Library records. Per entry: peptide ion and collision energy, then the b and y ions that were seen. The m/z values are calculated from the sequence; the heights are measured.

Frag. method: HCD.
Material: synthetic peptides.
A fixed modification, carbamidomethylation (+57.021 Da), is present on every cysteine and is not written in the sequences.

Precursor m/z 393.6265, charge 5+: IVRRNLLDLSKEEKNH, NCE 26
490.804:100 [b8 2+]
436.217:38 [y7 2+]
156.077:36 [y1]
376.748:17 [b6 2+]
328.842:16 [y8 3+]
392.701:9 [y6 2+]
433.290:8 [b7 2+]
320.206:7 [b5 2+]
550.273:7 [y9 2+]
492.759:6 [y8 2+]
656.300:6 [y5]
479.956:5 [b12 3+]
327.538:4 [b8 3+]
547.346:4 [b9 2+]
590.862:4 [b10 2+]
270.120:3 [y2]
291.147:3 [y7 3+]
264.132:3 [y4 2+]
398.215:2 [y3]
527.257:2 [y4]
654.909:2 [b11 2+]
213.160:1 [b2]
199.611:1 [y3 2+]
565.669:1 [b14 3+]
328.654:1 [y5 2+]
251.501:1 [b6 3+]
263.185:1 [b4 2+]

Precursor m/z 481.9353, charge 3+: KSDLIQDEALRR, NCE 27
658.352:100 [y11 2+]
614.836:24 [y10 2+]
557.322:17 [y9 2+]
557.329:17 [b5]
322.696:14 [y5 2+]
500.780:7 [y8 2+]
444.238:3 [y7 2+]
444.245:3 [b4]
258.174:3 [y4 2+]
175.119:3 [y1]
800.415:2 [b7]
644.384:2 [y5]
635.344:1 [b11 2+]
331.161:1 [b3]
216.134:1 [b2]
515.341:1 [y4]
380.209:1 [y6 2+]
929.457:1 [b8]
759.411:1 [y6]
444.304:1 [y3]
887.469:1 [y7]
685.388:1 [b6]
343.198:1 [b6 2+]

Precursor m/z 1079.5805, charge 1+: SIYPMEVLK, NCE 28
716.401:100 [y6]
879.464:34 [y7]
820.391:27 [b7]
721.323:18 [b6]
488.308:13 [y4]
359.265:8 [y3]
933.475:8 [b8]
364.187:7 [b3]
461.239:6 [b4]

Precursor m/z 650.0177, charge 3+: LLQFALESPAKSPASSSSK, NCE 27
797.410:100 [y16 2+]
861.439:99 [y17 2+]
723.875:54 [y15 2+]
227.175:32 [b2]
688.357:31 [y14 2+]
355.234:25 [b3]
567.293:24 [y12 2+]
631.815:21 [y13 2+]
917.981:14 [y18 2+]
523.777:10 [y11 2+]
663.331:10 [y7]
750.363:8 [y8]
1046.548:7 [y11]
1133.580:4 [y12]
573.340:4 [b5]
502.302:3 [b4]
147.113:2 [y1]
234.145:2 [y2]
1262.622:2 [y13]
495.241:2 [y5]
408.209:2 [y4]
321.177:2 [y3]
878.458:2 [y9]
686.424:1 [b6]
566.278:1 [y6]
375.685:1 [y8 2+]
439.733:1 [y9 2+]
1375.706:1 [y14]
949.495:1 [y10]
815.466:1 [b7]
643.361:1 [b12 2+]
1446.743:1 [y15]

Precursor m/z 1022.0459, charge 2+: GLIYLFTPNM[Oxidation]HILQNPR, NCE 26
1235.631:100 [y10]
1336.679:53 [y11]
1483.747:43 [y12]
447.260:39 [b4]
880.451:33 [y14 2+]
627.357:23 [y5]
618.319:23 [y10 2+]
272.172:21 [y2]
742.377:17 [y12 2+]
284.197:17 [b3]
798.919:17 [y13 2+]
936.993:17 [y15 2+]
560.344:17 [b5]
808.460:14 [b7]

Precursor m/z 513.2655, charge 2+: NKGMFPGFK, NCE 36
448.255:100 [y4]
147.113:67 [y1]
783.386:52 [y7]
294.181:20 [y2]
595.324:15 [y5]
456.244:10 [y8 2+]
351.203:9 [y3]
726.364:4 [y6]
243.145:3 [b2]

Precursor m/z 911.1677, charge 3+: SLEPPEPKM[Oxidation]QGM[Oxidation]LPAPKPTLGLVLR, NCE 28
631.403:100 [y12 2+]
868.561:94 [y8]
201.123:76 [b2]
1040.094:69 [y19 2+]
1261.799:67 [y12]
1093.709:64 [y10]
1201.669:55 [y22 2+]
330.166:31 [b3]
547.358:26 [y10 2+]
175.119:25 [y1]
1153.142:21 [y21 2+]
679.310:19 [b12 2+]
653.314:18 [b6]
427.219:18 [b4]
1470.697:17 [b13]
735.852:17 [b13 2+]

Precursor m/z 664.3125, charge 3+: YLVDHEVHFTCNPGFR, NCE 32
857.891:100 [y14 2+]
851.383:91 [y7]
277.155:79 [b2]
998.451:76 [y8]
750.844:73 [y12 2+]
1135.510:65 [y9]
476.262:60 [y4]
808.357:55 [y13 2+]
750.335:54 [y6]
1234.579:29 [y10]
497.243:27 [b8 2+]
590.305:25 [y5]
856.420:24 [b7]
914.433:22 [y15 2+]
757.352:21 [b6]
568.259:19 [y9 2+]
175.119:17 [y1]
682.314:12 [y11 2+]
758.338:11 [b12 2+]
1363.621:10 [y11]
993.479:10 [b8]
617.793:8 [y10 2+]
570.777:7 [b9 2+]
621.301:5 [b10 2+]
379.209:5 [y3]
628.309:5 [b5]
238.634:3 [y4 2+]
375.671:3 [y6 2+]
499.729:3 [y8 2+]
426.195:3 [y7 2+]
376.223:2 [b3]
491.250:2 [b4]
835.375:2 [b14 2+]
1140.547:2 [b9]
1241.595:2 [b10]

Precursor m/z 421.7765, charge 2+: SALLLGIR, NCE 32
571.393:100 [y5]
458.309:83 [y4]
684.477:41 [y6]
272.160:36 [b3]
345.224:35 [y3]
159.076:33 [b2]
175.119:18 [y1]
385.245:6 [b4]
755.514:4 [y7]
288.203:3 [y2]